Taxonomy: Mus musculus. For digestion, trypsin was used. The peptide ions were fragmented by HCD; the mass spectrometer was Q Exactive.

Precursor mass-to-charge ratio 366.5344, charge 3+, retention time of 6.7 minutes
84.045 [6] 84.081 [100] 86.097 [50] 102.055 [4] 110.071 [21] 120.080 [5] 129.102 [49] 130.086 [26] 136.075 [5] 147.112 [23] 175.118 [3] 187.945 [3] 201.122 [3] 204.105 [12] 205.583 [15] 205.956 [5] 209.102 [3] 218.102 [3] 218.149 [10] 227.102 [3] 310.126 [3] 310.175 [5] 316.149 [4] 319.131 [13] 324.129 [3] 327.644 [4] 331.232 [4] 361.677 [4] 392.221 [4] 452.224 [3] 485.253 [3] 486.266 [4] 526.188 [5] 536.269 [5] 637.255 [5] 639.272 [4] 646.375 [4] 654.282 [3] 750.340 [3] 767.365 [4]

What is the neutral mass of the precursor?
M = (m/z − 1.00728) × 3 = 1096.581 Da.

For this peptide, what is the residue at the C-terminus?
Lysine [K].

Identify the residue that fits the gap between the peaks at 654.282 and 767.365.
The distance between the peaks is 113.083, which fits the residue mass of leucine or isoleucine (L/I), 113.084.

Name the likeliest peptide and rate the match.
KDAHSN[Deamidated]LLAK
Assignment confidence: 90%

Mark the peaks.
84.081 imm(K-NH3) | 86.097 imm(L/I) | 129.102 y1-H2O | 130.086 y1-NH3 | 147.112 y1 | 110.071 imm(H) | 319.131 b6-NH3^2 | 218.149 y2 | 637.255 b6-NH3 | 646.375 y6 | 327.644 b6^2 | 331.232 y3 | 392.221 y7^2 | 316.149 SN[Deamidated]L internal | 767.365 b7 | 218.102 b4-NH3^2 | 654.282 b6 | 485.253 y9^2 | 201.122 y2-NH3 | 324.129 DAH internal | 209.102 AH internal | 452.224 b4 | 750.340 b7-NH3 | 227.102 b2-NH3

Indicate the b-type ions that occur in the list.
b4, b6 and b7.

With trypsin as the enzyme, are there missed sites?
After K1; 1 in total.

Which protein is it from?
Protein NipSnap homolog 2 (Nipsnap2, O55126), residues 53 to 62.